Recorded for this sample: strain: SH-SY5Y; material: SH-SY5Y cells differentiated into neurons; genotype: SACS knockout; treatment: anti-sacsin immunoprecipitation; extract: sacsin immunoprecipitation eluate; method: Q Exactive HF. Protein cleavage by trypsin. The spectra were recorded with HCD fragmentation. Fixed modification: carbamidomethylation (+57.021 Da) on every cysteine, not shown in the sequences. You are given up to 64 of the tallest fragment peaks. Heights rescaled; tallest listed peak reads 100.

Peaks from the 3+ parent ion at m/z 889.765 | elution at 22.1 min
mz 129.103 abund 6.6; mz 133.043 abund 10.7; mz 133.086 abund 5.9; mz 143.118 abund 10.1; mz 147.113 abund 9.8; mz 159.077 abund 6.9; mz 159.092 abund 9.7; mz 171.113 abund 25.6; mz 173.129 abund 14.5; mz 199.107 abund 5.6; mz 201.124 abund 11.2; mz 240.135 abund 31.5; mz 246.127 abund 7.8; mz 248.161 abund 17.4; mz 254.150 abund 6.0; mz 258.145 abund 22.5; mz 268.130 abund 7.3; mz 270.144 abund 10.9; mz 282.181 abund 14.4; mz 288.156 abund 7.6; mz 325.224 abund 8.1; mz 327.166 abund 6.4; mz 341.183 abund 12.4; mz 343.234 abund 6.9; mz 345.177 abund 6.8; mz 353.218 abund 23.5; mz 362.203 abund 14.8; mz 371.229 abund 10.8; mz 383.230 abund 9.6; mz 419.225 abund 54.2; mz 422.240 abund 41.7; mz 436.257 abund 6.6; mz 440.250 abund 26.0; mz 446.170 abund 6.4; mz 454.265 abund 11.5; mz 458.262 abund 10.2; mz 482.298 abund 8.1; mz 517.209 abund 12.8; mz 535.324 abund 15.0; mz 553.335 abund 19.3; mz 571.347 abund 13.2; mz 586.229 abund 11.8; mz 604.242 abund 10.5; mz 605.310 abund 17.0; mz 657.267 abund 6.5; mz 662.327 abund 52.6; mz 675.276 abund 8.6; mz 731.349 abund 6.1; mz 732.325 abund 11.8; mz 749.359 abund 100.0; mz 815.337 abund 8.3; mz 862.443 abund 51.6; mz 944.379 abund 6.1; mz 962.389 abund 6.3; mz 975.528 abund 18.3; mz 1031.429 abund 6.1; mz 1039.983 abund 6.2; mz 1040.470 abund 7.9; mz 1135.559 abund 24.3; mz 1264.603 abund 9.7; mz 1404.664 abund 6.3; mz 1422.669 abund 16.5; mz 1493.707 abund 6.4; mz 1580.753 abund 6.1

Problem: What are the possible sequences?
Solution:
- VASISLPTSCASAGTQ(+0.98)CLISGWGNTK (99%)

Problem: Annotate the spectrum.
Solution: 129.103 (y(1)-H2O), 133.043 (immonium C(cam)), 143.118 (a(2)), 147.113 (y(1)), 159.077 (AS internal), 159.092 (immonium W), 171.113 (b(2)), 173.129 (SI-CO internal), 199.107 (PT internal), 201.124 (SI internal), 240.135 (b(3)-H2O), 248.161 (y(2)), 258.145 (b(3)), 270.144 (SIS-H2O internal), 288.156 (SIS internal), 343.234 (a(4)), 345.177 (y(3)-NH3), 353.218 (b(4)-H2O), 362.203 (y(3)), 371.229 (b(4)), 419.225 (y(4)), 440.250 (b(5)-H2O), 446.170 (PTSC internal), 458.262 (b(5)), 517.209 (PTSCA internal), 553.335 (b(6)-H2O), 571.347 (b(6)), 604.242 (PTSCAS internal), 605.310 (y(5)), 662.327 (y(6)), 731.349 (y(7)-H2O), 749.359 (y(7)), 862.443 (y(8)), 975.528 (y(9)), 1040.470 (y(20)-NH3 2+), 1135.559 (y(10)), 1264.603 (y(11)), 1404.664 (y(13)-H2O), 1422.669 (y(13)), 1493.707 (y(14)), 1580.753 (y(15))

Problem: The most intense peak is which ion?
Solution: The ion y(7) gives the peak at m/z 749.359; it corresponds to the last 7 residues (SGWGNTK), charge 1+.